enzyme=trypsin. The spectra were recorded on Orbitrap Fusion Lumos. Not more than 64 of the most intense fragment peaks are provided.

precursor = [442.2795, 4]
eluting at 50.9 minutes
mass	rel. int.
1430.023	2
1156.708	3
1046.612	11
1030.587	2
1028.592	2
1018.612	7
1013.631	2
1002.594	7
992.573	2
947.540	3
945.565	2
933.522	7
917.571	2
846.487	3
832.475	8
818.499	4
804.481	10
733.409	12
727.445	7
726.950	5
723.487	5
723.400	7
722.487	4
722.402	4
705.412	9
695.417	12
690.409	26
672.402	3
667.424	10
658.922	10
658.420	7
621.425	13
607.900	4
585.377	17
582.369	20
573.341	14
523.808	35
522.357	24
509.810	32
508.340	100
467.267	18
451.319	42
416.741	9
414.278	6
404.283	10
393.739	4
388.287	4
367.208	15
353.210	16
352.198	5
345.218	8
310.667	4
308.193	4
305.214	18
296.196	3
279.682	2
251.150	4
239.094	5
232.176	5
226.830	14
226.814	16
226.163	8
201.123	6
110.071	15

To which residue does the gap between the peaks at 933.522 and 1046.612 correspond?
With a residue mass of 113.084, leucine or isoleucine (L/I) matches the gap of 113.090.

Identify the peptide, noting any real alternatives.
1. VTIHTARPGIVIGK[+304.2071]	0.99

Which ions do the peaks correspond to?
110.071 -> immonium H; 201.123 -> b2; 226.163 -> y1^2+; 251.150 -> int IH; 296.196 -> b3-H2O; 305.214 -> intact tag; 352.198 -> int TIH; 451.319 -> y1; 467.267 -> b9^2+; 508.340 -> y2; 523.808 -> b10^2+; 573.341 -> b11^2+; 607.900 -> y9^2+; 621.425 -> y3; 658.420 -> y10^2+; 658.922 -> y10^2+ M+1; 726.950 -> y11^2+; 727.445 -> y11^2+ M+1; 933.522 -> b9; 1018.612 -> a10; 1028.592 -> b10-H2O; 1046.612 -> b10

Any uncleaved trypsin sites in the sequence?
None.